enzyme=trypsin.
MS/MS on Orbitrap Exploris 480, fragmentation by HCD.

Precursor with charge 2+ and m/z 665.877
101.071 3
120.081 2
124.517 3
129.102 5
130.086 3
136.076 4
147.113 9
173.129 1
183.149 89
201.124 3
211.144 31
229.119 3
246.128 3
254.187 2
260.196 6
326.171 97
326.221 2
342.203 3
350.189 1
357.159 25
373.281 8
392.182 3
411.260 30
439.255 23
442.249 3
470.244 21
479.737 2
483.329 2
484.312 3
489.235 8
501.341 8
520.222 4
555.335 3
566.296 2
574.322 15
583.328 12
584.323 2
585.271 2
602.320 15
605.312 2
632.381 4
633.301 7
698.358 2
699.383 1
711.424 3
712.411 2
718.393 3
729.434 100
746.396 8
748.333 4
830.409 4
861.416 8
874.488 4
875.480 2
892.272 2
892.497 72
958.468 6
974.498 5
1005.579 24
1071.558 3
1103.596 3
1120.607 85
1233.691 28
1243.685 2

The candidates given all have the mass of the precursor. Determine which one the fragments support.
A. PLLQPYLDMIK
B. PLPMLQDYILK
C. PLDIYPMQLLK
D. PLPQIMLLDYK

C; PLDIYPMQLLK. A count of matched b and y ions gives 7 for A, 9 for B, 17 for C and 4 for D.

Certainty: confident
Fragment matches: y1 +K = 147.11, y2 +L = 260.20, y3 +L = 373.28, y4 +Q = 501.34, y5 +M = 632.38, y6 +P = 729.43, y7 +Y = 892.50, y8 +I = 1005.58, y9 +D = 1120.61, y10 +L = 1233.69, b2 +PL = 211.14, b3 +D = 326.17, b4 +I = 439.26, b5 +Y = 602.32, b7 +PM = 830.41, b8 +Q = 958.47, b9 +L = 1071.56, y1-H2O = 129.10, y1-NH3 = 130.09, y4-H2O = 483.33, y4-NH3 = 484.31, y6-NH3 = 712.41, a2 = 183.15, a4 = 411.26, a5 = 574.32, internal-LD-CO = 201.12, internal-LD = 229.12, internal-LDI = 342.20, internal-PMQ = 357.16, internal-DIY = 392.18, internal-PMQL = 470.24, internal-DIYP = 489.24, internal-YPMQ = 520.22, internal-PMQLL = 583.33, imm Q = 101.07, imm Y = 136.08